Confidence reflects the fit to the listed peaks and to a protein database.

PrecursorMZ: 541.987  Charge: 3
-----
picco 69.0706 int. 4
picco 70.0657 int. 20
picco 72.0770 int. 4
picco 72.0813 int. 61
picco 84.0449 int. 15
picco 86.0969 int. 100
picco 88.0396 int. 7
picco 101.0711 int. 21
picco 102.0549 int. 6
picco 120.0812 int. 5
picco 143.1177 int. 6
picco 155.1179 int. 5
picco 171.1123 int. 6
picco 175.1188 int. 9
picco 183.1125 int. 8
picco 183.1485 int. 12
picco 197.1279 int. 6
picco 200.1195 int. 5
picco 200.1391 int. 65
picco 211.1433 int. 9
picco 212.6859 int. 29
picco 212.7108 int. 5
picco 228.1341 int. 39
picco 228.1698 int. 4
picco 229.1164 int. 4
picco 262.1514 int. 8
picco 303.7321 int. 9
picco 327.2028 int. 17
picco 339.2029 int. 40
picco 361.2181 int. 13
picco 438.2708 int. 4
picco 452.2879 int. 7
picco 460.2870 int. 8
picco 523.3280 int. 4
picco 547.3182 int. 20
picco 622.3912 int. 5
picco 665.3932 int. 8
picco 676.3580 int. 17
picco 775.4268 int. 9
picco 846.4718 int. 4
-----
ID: NIVPIQIAVESVVSR (0.99)
PTMs: none
Bond coverage: 11 of 14
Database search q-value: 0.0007
Protein: Small ribosomal subunit protein uS4 (rpsD, A0A3F3HEL2)
Organism: Fructobacillus tropaeoli
Order not fixed by the main ion series: N1-I2, P4-Q6
Ions assigned: 86.10: imm(L/I) | 200.14: a2 | 72.08: imm(V) | 339.20: int. PIQ | 228.13: b2 | 101.07: imm(Q) | 547.32: y5 | 70.07: imm(P) | 676.36: y6 | 327.20: b3 | 84.04: imm(E-H2O) | 361.22: y3 | 183.15: int. PI-CO | 175.12: y1 | 211.14: int. PI | 775.43: y7 | 262.15: y2 | 665.39: b6 | 460.29: y4 | 452.29: int. PIQI | 171.11: int. AV | 102.05: imm(E) | 143.12: int. AV-CO | 197.13: int. VP | 622.39: int. PIQIAV | 846.47: y8 | 229.12: int. VE | 438.27: int. VPIQ

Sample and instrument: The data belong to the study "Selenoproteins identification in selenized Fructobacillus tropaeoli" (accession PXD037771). Sampled organism(s): Fructobacillus tropaeoli. Conditions of this sample: strain: CRL 2034; material: cell-free extract; medium: MRSf; time: 24 h growth; extract: size-exclusion chromatography selenium peak fraction, trypsin digest. Proteins were digested with trypsin. Data were collected with HCD fragmentation on Q Exactive HF.